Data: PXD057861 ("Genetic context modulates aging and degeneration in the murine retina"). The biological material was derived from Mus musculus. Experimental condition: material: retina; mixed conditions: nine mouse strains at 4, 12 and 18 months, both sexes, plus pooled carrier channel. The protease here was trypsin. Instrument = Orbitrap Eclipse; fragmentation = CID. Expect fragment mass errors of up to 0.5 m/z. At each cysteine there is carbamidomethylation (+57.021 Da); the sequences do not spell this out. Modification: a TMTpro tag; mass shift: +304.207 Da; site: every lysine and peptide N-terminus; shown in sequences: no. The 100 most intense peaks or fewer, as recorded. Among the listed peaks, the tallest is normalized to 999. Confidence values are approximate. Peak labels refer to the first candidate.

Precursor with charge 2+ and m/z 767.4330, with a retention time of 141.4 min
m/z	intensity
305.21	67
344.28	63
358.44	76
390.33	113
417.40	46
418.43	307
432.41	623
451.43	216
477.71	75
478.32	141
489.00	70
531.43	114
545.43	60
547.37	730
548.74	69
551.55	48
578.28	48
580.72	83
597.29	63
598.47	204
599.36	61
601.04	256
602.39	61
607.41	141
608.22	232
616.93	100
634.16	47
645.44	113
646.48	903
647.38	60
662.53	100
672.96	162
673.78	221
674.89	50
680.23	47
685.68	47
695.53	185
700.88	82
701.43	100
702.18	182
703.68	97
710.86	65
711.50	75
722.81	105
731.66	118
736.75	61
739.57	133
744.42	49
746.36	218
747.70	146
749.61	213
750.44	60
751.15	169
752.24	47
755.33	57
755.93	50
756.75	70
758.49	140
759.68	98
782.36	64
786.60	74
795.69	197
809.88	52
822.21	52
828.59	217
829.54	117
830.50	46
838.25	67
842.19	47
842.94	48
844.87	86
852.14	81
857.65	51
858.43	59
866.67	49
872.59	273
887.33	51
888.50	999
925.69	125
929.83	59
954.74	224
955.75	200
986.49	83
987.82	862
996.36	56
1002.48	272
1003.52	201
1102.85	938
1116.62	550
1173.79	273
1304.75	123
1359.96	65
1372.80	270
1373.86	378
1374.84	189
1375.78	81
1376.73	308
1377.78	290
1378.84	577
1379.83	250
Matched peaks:
y2-NH3+ 344.28
a1+ 390.33
b1+ 418.43
y3+ 432.41
b2+ 531.43
y4+ 547.37
y5-NH3+ 645.44
b3+ 646.48
b3+ M+1 647.38
y5+ 662.53
a4+ 731.66
b5+ 872.59
y7+ 888.50
y8-NH3+ 986.49
b6+ 987.82
b7+ 1102.85
y9+ 1116.62
b8+ 1173.79
b9+ 1359.96
Ranked matches:
* ILDLIDDAWR [near certain]
Intensity explained: 42% | Source protein: Anaphase-promoting complex subunit 13 (Anapc13, Q8R034) | Position in protein: 11-20 | Observed mass: 1532.851 Da | Order not shown by the fragments: none